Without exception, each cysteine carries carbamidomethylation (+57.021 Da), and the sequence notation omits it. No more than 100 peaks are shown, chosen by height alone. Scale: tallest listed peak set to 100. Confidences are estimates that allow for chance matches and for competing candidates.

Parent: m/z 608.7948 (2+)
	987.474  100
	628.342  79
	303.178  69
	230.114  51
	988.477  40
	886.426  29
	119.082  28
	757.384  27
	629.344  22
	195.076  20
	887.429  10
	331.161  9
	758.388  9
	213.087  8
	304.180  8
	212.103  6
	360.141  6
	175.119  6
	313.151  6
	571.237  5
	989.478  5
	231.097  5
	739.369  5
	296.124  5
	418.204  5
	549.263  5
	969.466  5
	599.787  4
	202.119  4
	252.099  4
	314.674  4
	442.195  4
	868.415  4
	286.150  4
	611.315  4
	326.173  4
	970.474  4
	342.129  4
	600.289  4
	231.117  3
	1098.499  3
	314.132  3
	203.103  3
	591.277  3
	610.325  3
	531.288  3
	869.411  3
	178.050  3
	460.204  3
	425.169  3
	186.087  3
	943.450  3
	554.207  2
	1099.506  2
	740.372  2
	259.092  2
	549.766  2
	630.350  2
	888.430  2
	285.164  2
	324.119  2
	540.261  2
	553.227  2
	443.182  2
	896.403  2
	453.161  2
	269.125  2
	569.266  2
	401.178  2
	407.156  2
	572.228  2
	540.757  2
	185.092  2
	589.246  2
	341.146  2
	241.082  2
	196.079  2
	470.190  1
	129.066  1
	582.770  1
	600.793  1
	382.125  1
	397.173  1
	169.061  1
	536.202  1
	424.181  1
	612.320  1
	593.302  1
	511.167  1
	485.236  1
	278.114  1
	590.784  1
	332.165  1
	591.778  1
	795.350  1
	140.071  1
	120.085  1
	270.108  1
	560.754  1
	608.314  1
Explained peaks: y1 at 175.119; y2 at 303.178; y3 at 418.204; y4 at 531.288; y5 at 628.342; y5^2+ at 314.674; y6 at 757.384; y7 at 886.426; y8 at 987.474; b2 at 230.114; b3 at 331.161; b4 at 460.204; b5 at 589.246; y2-NH3 at 286.150; y3-NH3 at 401.178; y5-NH3 at 611.315; y6-H2O at 739.369; y7-H2O at 868.415; y8-H2O at 969.466; y8-H2O^2+ at 485.236; y9-NH3 at 1098.499; y9-H2O^2+ at 549.263; b2-H2O at 212.103; b2-NH3 at 213.087; b3-H2O at 313.151; b3-NH3 at 314.132; b4-H2O at 442.195; b4-NH3 at 443.182; b5-H2O at 571.237; b8-H2O at 896.403; a2 at 202.119; prec-H2O^2+ at 599.787; TE-CO internal at 203.103; TE internal at 231.097; EE-H2O internal at 241.082; EE internal at 259.092; PLD internal at 326.173; TEE-H2O internal at 342.129; TEE internal at 360.141; b2 M+1 at 231.117; y2 M+1 at 304.180; b3 M+1 at 332.165; y9-H2O^2+ M+1 at 549.766; prec-H2O^2+ M+1 at 600.289; prec-H2O^2+ M+2 at 600.793; y5-NH3 M+1 at 612.320; y5 M+1 at 629.344; y5 M+2 at 630.350; y6-H2O M+1 at 740.372; y6 M+1 at 758.388; y7-H2O M+1 at 869.411; y7 M+1 at 887.429; y7 M+2 at 888.430; y8-H2O M+1 at 970.474; y8 M+1 at 988.477; y8 M+2 at 989.478; y9-NH3 M+1 at 1099.506
Ranking:
1) TQTEEPLDQR - 0.99
Calculated monoisotopic mass: 1215.5731 Da
Explained intensity: 84%
Bonds covered: 8 of 9
Species: Homo sapiens
Measured neutral mass: 1215.575 Da

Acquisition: Sample from Homo sapiens. Fragmentation was carried out by HCD.